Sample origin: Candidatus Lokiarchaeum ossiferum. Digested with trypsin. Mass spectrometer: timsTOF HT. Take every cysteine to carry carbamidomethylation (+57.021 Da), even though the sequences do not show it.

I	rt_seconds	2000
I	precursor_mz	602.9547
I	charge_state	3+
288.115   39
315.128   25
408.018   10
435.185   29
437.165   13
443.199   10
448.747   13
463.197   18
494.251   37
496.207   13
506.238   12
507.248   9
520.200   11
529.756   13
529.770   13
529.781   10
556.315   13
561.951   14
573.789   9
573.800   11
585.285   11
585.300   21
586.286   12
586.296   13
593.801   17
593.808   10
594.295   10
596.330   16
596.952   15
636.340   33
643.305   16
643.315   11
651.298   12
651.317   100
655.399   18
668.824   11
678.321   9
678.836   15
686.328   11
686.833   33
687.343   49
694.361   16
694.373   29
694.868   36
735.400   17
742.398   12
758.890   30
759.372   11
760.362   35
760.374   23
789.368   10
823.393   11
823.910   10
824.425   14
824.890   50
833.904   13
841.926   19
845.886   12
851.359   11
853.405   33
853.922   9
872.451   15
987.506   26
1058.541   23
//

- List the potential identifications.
  - TGEFADQAN[+0.9840]HVNALYR (90%)

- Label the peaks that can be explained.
  * 288.115 = b3
* 315.128 = int(ADQ)
* 435.185 = b4
* 494.251 = y8++
* 507.248 = y13+++
* 529.770 = y9++
* 585.285 = y10-NH3++
* 593.801 = y10++
* 596.952 = precursor-H2O+++
* 636.340 = y5
* 651.317 = y11++
* 678.321 = y12-NH3++
* 686.833 = y12++
* 760.362 = y13++
* 824.890 = y14++
* 853.405 = y15++
* 987.506 = y8
* 1058.541 = y9